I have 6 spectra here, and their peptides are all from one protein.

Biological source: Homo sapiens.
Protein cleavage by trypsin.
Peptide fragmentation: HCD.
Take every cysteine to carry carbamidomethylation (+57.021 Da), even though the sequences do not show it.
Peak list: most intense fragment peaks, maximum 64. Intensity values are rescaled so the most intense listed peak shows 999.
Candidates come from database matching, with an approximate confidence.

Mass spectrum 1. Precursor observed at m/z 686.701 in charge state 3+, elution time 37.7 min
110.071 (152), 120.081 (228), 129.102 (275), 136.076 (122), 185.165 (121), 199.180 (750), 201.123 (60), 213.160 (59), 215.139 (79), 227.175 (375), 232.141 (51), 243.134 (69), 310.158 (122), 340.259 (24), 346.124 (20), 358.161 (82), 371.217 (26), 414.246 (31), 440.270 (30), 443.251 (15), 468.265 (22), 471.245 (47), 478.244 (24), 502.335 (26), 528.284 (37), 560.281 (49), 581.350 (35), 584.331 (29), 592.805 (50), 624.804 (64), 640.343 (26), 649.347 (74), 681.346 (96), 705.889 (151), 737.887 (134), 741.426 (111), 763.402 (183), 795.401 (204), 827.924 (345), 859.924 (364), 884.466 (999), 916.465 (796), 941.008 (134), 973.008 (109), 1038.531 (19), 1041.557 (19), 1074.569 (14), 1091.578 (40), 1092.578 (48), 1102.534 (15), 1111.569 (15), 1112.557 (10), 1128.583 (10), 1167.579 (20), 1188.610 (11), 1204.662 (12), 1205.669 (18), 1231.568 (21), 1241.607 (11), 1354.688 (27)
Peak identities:
478.244 y4
560.281 y10 2+
624.804 y11 2+ +E
681.346 y12 2+ +L
737.887 y13 2+ +L
795.401 y14 2+ +D
859.924 y15 2+ +E
916.465 y16 2+ +I
973.008 y17 2+ +I
227.175 b2 +II
340.259 b3 +I
584.331 b5 +ED
414.246 y4-CH4SO
640.343 y6-CH4SO
1102.534 y10-NH3
528.284 y10-CH4SO 2+
1231.568 y11-NH3
592.805 y11-CH4SO 2+
649.347 y12-CH4SO 2+
705.889 y13-CH4SO 2+
763.402 y14-CH4SO 2+
827.924 y15-CH4SO 2+
884.466 y16-CH4SO 2+
941.008 y17-CH4SO 2+
199.180 a2
215.139 internal IE-CO
243.134 internal IE
358.161 internal IED
471.245 internal IIED
Rank 1: IIIEDLLEATRSPEVGM[Oxidation]R
Confidence in the match: 99%

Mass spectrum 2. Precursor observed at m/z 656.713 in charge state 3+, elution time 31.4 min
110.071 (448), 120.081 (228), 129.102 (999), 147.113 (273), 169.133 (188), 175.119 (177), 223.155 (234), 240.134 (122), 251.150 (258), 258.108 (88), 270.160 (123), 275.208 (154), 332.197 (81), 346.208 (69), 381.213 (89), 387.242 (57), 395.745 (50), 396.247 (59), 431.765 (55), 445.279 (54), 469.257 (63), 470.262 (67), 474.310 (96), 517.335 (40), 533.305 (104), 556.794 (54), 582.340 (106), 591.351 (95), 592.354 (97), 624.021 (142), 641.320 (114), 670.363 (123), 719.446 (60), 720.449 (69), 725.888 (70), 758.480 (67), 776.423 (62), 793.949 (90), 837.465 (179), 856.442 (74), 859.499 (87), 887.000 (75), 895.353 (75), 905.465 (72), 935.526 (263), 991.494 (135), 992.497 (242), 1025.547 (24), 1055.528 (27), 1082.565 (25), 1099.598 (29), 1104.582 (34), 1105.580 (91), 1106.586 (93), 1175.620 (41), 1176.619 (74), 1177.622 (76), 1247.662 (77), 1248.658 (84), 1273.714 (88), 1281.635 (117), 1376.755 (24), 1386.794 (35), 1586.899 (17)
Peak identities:
147.113 y1 +K
346.208 y3 +AQ
445.279 y4 +V
758.480 y7 +LTV
1273.714 y13
1386.794 y14 +L
859.499 y17 2+ +FAI
251.150 b2 +HL
469.257 b4 +FA
582.340 b5 +I
1025.547 b10
1082.565 b11 +G
129.102 y1-H2O
223.155 a2
332.197 internal LFA
110.071 imm H
120.081 imm F
Rank 1: HLFAILGGSEGKLTVVAQK
Confidence in the match: 99%

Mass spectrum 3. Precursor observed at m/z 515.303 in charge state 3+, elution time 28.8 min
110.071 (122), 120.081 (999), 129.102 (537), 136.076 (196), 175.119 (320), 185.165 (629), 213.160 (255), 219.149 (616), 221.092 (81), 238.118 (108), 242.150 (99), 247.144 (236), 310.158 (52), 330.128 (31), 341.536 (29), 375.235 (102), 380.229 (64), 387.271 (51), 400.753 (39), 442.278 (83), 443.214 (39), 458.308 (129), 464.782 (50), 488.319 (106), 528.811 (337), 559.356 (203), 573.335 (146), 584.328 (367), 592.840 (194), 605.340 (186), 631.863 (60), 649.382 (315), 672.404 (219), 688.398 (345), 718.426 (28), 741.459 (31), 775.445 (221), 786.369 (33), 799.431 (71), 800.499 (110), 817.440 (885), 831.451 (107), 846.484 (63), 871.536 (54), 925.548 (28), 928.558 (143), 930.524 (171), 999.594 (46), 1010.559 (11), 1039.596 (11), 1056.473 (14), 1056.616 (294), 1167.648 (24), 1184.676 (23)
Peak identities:
175.119 y1 +R
387.271 y3 +VI
458.308 y4 +A
573.335 y5 +D
672.404 y6 +V
800.499 y7 +K
400.753 y7 2+
871.536 y8 +A
928.558 y9 +G
464.782 y9 2+
999.594 y10 +A
1056.616 y11 +G
528.811 y11 2+
1184.676 y12 +Q
592.840 y12 2+
649.382 y13 2+ +I
247.144 b2 +FV
1039.596 y11-NH3
1167.648 y12-NH3
584.328 y12-NH3 2+
219.149 a2
185.165 internal VI-CO
213.160 internal VI
242.150 internal IQ
120.081 imm F
Rank 1: FVIQGAGAKVDAVIR
Confidence in the match: 99%

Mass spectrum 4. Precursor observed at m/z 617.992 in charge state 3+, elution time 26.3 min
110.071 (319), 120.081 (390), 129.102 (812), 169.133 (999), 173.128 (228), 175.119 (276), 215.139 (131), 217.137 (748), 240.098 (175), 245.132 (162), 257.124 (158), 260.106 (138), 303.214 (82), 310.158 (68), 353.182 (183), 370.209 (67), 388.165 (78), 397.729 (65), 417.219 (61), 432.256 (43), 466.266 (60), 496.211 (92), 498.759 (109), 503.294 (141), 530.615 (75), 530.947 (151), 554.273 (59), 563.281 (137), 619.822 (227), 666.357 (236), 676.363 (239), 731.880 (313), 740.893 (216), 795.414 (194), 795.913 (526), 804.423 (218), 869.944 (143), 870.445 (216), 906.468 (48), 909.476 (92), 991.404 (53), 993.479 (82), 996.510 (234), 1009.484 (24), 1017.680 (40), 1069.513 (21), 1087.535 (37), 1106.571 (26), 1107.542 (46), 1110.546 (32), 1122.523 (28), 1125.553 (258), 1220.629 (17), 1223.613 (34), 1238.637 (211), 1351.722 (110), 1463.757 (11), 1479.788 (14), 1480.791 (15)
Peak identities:
303.214 y2 +RK
432.256 y3 +E
503.294 y4 +A
666.357 y5 +Y
397.729 y6 2+ +K
909.476 y7 +D
996.510 y8 +S
498.759 y8 2+
1125.553 y9 +E
563.281 y9 2+
1238.637 y10 +L
619.822 y10 2+
1351.722 y11 +L
676.363 y11 2+
1479.788 y12 +Q
804.423 y13 2+ +Q
869.944 y14 2+ +M
245.132 b2 +LM
129.102 y1-H2O
1107.542 y9-H2O
554.273 y9-H2O 2+
1220.629 y10-H2O
731.880 y12-NH3 2+
795.414 y13-H2O 2+
795.913 y13-NH3 2+
217.137 a2
257.124 internal QQ
260.106 internal MQ
370.209 internal QQL
388.165 internal MQQ
870.445 y14 2+ isotope
1480.791 y12 isotope
Rank 1: LMQQLLESDKYAERK
Confidence in the match: 99%

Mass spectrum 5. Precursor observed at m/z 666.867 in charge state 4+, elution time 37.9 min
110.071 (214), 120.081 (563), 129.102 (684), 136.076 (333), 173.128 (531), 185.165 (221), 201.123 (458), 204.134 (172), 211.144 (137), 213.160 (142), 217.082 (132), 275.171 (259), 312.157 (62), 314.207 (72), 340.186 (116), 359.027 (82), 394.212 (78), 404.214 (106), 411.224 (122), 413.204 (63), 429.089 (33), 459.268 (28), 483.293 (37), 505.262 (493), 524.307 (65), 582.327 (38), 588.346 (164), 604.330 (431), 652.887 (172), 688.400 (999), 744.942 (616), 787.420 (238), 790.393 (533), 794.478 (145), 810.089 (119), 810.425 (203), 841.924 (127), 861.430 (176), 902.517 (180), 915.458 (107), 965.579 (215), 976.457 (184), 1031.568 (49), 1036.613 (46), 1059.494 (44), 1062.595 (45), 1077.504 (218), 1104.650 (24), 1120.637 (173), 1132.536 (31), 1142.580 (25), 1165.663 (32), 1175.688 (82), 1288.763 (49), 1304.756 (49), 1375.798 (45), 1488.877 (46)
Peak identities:
204.134 y2 +GK
275.171 y3 +A
404.214 y4 +E
505.262 y5 +T
604.330 y6 +V
790.393 y8 +GE
861.430 y9 +A
976.457 y10 +D
1077.504 y11 +T
201.123 b2 +TV
314.207 b3 +L
965.579 b9
483.293 b9 2+
1304.756 b12 +PLE
652.887 b12 2+
1375.798 b13 +A
688.400 b13 2+
459.268 b13 3+
1488.877 b14 +L
744.942 b14 2+
794.478 b15 2+ +V
902.517 b17 2+ +TD
129.102 y1-H2O
1059.494 y11-H2O
841.924 y17-NH3 2+
173.128 a2
185.165 internal VL-CO
211.144 internal LP
213.160 internal VL
217.082 internal TD
340.186 internal PLE
411.224 internal PLEA
524.307 internal PLEAL
110.071 imm H
Rank 1: TVLSSHKVLPLEALVTDAGEVTEAGK
Confidence in the match: 99%

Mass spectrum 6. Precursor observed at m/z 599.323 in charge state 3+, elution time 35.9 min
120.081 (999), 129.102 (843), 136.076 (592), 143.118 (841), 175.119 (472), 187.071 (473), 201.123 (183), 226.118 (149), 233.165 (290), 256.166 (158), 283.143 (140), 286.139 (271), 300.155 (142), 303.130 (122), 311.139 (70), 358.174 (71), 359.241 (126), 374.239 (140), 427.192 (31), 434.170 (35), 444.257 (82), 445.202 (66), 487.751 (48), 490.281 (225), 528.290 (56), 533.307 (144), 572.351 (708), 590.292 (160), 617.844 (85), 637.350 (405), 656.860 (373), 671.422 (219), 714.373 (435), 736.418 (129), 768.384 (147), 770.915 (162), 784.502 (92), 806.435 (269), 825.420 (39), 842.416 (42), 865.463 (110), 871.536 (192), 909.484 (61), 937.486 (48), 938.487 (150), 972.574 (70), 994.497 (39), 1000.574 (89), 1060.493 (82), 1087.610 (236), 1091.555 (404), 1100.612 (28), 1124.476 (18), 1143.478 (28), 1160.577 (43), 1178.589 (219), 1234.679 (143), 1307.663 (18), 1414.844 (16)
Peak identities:
572.351 y5
671.422 y6 +V
784.502 y7 +L
871.536 y8 +S
1000.574 y9 +E
1087.610 y10 +S
1234.679 y11 +F
617.844 y11 2+
187.071 b2 +DA
286.139 b3 +V
129.102 y1-H2O
120.081 imm F
136.076 imm Y
Rank 1: DAVLYFSESLVPTARK
Confidence in the match: 99%

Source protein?
Stalled ribosome sensor GCN1 (GCN1, Q92616).